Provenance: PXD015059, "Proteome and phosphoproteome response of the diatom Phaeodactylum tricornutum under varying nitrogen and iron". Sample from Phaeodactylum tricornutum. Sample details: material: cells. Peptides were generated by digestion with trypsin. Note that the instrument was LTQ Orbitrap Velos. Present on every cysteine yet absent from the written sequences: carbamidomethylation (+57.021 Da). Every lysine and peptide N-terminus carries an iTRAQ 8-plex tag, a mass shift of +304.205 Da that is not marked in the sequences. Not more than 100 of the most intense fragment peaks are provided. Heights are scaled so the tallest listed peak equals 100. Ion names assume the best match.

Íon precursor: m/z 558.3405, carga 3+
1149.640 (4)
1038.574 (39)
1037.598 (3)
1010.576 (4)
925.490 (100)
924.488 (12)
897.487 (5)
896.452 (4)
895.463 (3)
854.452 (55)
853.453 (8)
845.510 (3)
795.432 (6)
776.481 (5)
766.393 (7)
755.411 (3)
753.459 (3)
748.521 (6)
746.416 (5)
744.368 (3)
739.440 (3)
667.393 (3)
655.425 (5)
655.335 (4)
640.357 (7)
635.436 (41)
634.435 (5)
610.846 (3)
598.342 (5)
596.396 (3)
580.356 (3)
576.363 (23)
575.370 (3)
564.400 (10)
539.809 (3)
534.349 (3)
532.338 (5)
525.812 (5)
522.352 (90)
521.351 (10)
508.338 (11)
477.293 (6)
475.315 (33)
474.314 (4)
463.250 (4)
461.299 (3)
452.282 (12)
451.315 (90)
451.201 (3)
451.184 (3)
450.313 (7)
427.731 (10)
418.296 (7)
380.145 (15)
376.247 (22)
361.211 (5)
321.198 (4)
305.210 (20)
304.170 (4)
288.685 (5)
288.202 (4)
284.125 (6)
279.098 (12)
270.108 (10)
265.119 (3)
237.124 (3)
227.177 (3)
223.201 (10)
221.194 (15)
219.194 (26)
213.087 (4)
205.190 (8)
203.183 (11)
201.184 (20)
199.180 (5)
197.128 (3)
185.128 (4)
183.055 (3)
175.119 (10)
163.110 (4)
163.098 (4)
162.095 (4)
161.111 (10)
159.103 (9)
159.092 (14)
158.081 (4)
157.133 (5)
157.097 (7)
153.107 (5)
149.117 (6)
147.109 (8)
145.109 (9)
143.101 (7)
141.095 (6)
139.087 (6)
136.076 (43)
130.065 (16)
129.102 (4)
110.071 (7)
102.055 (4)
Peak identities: 451.315 -> y1 +K; 522.352 -> y2 +A; 635.436 -> y3 +L; 748.521 -> y4 +L; 376.247 -> b1 +A; 475.315 -> b2 +V; 576.363 -> b3 +T; 854.452 -> b5 +YD; 925.490 -> b6 +A; 1038.574 -> b7 +L; 1010.576 -> a7; 157.133 -> AL-CO internal; 185.128 -> AL internal; 237.124 -> TY-CO internal; 265.119 -> TY internal; 279.098 -> YD internal; 380.145 -> TYD internal; 136.076 -> imm. Y; 305.210 -> tag ion
Peptide call: AVTYDALLAK
ID confidence: 99%
Precursor error: -1.4 ppm
Share of listed intensity explained: 54%
Cleavages seen: 8 of 9
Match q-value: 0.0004
From protein: acetate--CoA ligase (PTTT1_LOCUS20849, A0A8J9T2G7)
Residues: 171-180
Species: Phaeodactylum tricornutum
Neutral mass: 1672.000 Da
Residues the ladder does not order: Y4-D5